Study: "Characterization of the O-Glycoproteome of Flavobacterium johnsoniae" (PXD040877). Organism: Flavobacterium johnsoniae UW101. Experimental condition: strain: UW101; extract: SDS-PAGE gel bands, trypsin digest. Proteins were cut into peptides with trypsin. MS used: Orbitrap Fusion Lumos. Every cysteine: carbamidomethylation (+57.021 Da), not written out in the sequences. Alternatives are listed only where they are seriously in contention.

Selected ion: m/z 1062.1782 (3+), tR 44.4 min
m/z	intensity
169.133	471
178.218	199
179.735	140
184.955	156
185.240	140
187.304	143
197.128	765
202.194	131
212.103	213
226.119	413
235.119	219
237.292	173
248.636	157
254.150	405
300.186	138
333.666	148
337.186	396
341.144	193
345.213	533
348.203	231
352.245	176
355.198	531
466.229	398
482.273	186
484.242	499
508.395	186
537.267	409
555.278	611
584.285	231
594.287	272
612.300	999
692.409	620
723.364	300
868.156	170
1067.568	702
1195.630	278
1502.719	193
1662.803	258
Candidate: (+26)-VAGTEAGVTEPQPNFSACFGAPFMPLHPTK
Est. probability: 40%
Precursor neutral mass: 3183.513 Da
Identified fragments:
169.133 → a2
197.128 → b2
212.103 → int PN
226.119 → int PQ
235.119 → int HP
254.150 → b3
337.186 → b4-H2O
345.213 → y3
348.203 → int PLH
355.198 → b4
466.229 → b5-H2O
482.273 → y4
484.242 → b5
537.267 → b6-H2O
555.278 → b6
584.285 → int PQPNF
594.287 → b7-H2O
612.300 → b7
692.409 → y6
723.364 → int PFMPLH
1067.568 → y9
1195.630 → y11
1502.719 → y13